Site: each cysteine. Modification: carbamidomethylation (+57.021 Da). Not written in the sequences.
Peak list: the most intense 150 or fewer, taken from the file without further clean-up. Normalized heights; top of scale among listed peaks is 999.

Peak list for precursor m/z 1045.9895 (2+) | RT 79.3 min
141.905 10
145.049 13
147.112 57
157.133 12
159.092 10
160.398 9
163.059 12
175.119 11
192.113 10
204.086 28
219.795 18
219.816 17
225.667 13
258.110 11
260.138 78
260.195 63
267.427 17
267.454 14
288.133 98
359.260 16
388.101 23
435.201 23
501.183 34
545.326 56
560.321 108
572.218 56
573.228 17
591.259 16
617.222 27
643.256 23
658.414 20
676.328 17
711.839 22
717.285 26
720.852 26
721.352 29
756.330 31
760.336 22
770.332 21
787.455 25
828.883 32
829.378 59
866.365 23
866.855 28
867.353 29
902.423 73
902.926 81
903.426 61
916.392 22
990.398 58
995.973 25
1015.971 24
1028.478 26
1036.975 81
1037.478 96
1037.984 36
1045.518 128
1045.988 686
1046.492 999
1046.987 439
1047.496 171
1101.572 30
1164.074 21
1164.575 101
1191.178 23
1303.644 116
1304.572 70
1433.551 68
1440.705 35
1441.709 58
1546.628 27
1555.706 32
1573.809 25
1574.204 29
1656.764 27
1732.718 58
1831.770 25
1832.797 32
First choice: TWFTDHSDAGADELGEVIK (prob. 99%)
Calculated monoisotopic mass: 2089.9593 Da | Protein match: Protein SET (SET, Q01105) | Position in protein: 204-222 | Protein's organism: Homo sapiens | Order taken from the database: T1-W2, S7-D8, A9-D12, G15-E16
Fragment ions:
- y1, 147.112
- imm W, 159.092
- a2, 260.138
- y2, 260.195
- b2, 288.133
- y3, 359.260
- b3, 435.201
- y5, 545.326
- y6, 658.414
- y14-H2O^2, 711.839
- b13^2, 717.285
- y14^2, 720.852
- y14^2 13C, 721.352
- b6-H2O, 770.332
- y7, 787.455
- y16^2, 828.883
- y16^2 13C, 829.378
- b16^2, 866.855
- b16^2 13C, 867.353
- y17^2, 902.423
- y17^2 13C, 902.926
- y17^2 13C2, 903.426
- b17^2, 916.392
- b8, 990.398
- precursor-H2O^2, 1036.975
- precursor-H2O^2 13C, 1037.478
- precursor-H2O^2 13C2, 1037.984
- precursor^2, 1045.988
- precursor^2 13C, 1046.492
- precursor^2 13C2, 1046.987
- precursor^2 13C3, 1047.496
- y11, 1101.572
- y13, 1303.644
- b13, 1433.551
- y14, 1440.705
- y14 13C, 1441.709
- b14, 1546.628
- y15, 1555.706
- y16, 1656.764
- b16, 1732.718
- b17, 1831.770

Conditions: The origin of the sample is Homo sapiens. Conditions of this sample: strain: NB4; material: cells; medium: RPMI-1640; method: label-free nanoLC-MS/MS, Q Exactive, Top10 HCD. Fragment ions were generated by HCD.